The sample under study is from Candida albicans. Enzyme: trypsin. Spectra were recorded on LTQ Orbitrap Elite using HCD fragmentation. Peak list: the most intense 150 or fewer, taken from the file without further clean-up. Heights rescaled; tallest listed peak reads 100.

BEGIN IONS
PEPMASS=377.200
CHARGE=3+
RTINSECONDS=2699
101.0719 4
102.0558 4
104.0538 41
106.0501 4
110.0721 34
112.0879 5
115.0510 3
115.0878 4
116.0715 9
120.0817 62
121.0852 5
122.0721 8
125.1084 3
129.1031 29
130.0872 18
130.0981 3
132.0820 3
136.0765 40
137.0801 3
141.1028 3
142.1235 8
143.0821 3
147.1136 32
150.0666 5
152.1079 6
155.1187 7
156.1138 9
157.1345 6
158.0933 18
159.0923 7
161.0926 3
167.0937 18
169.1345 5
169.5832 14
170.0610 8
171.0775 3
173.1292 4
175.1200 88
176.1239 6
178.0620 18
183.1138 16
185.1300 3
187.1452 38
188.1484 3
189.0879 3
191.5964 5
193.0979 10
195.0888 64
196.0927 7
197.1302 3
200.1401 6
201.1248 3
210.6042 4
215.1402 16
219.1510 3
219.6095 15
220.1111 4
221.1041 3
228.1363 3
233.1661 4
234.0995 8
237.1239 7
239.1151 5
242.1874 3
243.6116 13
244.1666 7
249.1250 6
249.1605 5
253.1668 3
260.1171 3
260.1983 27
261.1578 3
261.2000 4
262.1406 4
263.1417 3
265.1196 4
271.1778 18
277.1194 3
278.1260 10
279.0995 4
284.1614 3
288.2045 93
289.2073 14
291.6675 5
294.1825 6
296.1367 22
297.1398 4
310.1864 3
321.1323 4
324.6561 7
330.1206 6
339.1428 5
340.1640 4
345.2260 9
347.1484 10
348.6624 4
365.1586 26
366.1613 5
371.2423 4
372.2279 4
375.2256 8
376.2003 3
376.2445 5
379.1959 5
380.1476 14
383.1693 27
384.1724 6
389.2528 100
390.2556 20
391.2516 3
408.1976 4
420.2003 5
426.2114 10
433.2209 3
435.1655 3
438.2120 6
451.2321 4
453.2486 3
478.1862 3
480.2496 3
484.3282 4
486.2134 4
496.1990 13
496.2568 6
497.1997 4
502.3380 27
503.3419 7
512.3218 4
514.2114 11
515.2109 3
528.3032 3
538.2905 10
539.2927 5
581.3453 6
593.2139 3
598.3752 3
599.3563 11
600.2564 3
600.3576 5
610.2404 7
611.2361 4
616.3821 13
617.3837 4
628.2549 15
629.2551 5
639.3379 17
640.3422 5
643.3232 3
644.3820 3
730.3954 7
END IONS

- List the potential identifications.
  GHTSMNLTLR (almost certain)

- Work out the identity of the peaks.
  175.12 (y1 +R) | 288.20 (y2 +L) | 389.25 (y3 +T) | 502.34 (y4 +L) | 616.38 (y5 +N) | 195.09 (b2 +GH) | 296.14 (b3 +T) | 383.17 (b4 +S) | 514.21 (b5 +M) | 628.25 (b6 +N) | 158.09 (y1-NH3) | 271.18 (y2-NH3) | 371.24 (y3-H2O) | 372.23 (y3-NH3) | 484.33 (y4-H2O) | 598.38 (y5-H2O) | 599.36 (y5-NH3) | 730.40 (y6-NH3) | 278.13 (b3-H2O) | 365.16 (b4-H2O) | 496.20 (b5-H2O) | 610.24 (b6-H2O) | 167.09 (a2) | 486.21 (a5) | 600.26 (a6) | 161.09 (TS-CO internal) | 171.08 (TS-H2O internal) | 187.15 (LT-CO internal) | 189.09 (TS internal) | 197.13 (LT-H2O internal) | 200.14 (NL-CO internal) | 215.14 (LT internal) | 221.10 (HT-H2O internal) | 228.14 (NL internal) | 239.12 (HT internal) | 104.05 (imm. M) | 110.07 (imm. H) | 112.09 (imm. R-NH3) | 176.12 (y1 isotope) | 188.15 (LT-CO internal isotope) | 196.09 (b2 isotope) | 289.21 (y2 isotope) | 297.14 (b3 isotope) | 366.16 (b4-H2O isotope) | 384.17 (b4 isotope) | 390.26 (y3 isotope) | 497.20 (b5-H2O isotope) | 503.34 (y4 isotope) | 515.21 (b5 isotope) | 600.36 (y5-NH3 isotope) | 617.38 (y5 isotope) | 629.26 (b6 isotope)

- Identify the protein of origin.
  Isocitrate dehydrogenase [NAD] subunit 2, mitochondrial (IDH2, A0A1D8PGS5), residues 111 to 120.

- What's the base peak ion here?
  What appears at m/z 389.2528 is y3, namely the last 3 residues (TLR), charge 1+.

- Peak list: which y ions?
  y1, y2, y3, y4 and y5.